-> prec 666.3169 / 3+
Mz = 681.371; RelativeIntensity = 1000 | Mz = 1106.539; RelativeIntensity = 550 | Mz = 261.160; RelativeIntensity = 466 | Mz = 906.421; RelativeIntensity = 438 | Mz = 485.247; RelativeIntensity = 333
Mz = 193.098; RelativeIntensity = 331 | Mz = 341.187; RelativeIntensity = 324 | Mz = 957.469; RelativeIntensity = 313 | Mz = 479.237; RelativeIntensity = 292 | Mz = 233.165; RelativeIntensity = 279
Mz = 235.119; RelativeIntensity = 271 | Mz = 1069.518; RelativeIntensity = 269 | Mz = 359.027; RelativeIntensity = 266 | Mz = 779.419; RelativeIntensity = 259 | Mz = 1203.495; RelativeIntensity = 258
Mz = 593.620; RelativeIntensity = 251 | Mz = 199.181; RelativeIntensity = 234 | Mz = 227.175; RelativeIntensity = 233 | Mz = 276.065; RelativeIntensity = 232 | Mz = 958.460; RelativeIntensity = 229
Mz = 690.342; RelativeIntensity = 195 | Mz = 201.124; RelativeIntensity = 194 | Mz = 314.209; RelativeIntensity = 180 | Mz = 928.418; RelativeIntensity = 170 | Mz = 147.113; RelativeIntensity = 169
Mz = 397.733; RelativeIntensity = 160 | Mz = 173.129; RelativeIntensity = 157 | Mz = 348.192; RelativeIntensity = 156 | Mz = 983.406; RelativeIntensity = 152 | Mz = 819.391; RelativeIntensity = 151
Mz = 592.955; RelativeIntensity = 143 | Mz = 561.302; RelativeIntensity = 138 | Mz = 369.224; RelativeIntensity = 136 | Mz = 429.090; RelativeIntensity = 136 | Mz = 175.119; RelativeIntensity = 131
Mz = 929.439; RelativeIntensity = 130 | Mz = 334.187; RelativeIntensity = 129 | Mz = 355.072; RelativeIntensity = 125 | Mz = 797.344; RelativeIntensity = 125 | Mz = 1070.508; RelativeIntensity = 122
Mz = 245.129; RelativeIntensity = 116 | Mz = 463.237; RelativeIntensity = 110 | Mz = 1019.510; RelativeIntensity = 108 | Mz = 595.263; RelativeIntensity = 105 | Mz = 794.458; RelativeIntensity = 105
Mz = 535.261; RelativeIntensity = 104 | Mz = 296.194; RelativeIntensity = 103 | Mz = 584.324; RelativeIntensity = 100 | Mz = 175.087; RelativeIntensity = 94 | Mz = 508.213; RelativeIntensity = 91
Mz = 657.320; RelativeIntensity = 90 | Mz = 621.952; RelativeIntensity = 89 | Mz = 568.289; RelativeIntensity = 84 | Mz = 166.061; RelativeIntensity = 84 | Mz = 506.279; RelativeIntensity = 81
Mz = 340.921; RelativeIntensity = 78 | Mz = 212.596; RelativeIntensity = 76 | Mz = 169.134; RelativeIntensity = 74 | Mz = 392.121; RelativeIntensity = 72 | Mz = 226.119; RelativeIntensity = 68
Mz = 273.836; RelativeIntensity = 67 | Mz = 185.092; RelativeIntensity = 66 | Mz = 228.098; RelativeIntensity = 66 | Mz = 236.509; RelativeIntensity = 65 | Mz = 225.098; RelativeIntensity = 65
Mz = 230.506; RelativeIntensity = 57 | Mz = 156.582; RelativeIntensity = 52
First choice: GYPHLC[Carbamidomethyl]SIC[Carbamidomethyl]DLPVHSNK
Est. probability: 99%
Modified residues: carbamidomethylation on C6 and carbamidomethylation on C9
Elemental formula: C86H133N25O26S2
Backbone bonds with an ion: 10 of 16
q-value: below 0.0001
Order taken from the database: G1-Y2, P3-L5, C6-I8, C9-D10
Fragment assignments: 147.113 = y1, 193.098 = a2, 261.160 = y2, 334.187 = internal PVH, 341.187 = y6 2+, 348.192 = y3, 397.733 = y7 2+, 485.247 = y4, 535.261 = y9 2+, 568.289 = b5, 584.324 = y5, 592.955 = y15 3+, 681.371 = y6, 794.458 = y7, 797.344 = b7-H2O, 1069.518 = y9, 1203.495 = b10

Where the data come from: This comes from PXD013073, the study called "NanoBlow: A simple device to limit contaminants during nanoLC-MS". The biological source of the sample is Mus musculus. Experimental condition: material: brain tryptic digest; dose: 100 ng peptide injected. Digested with trypsin. MS2 spectra: HCD, acquired on Q Exactive.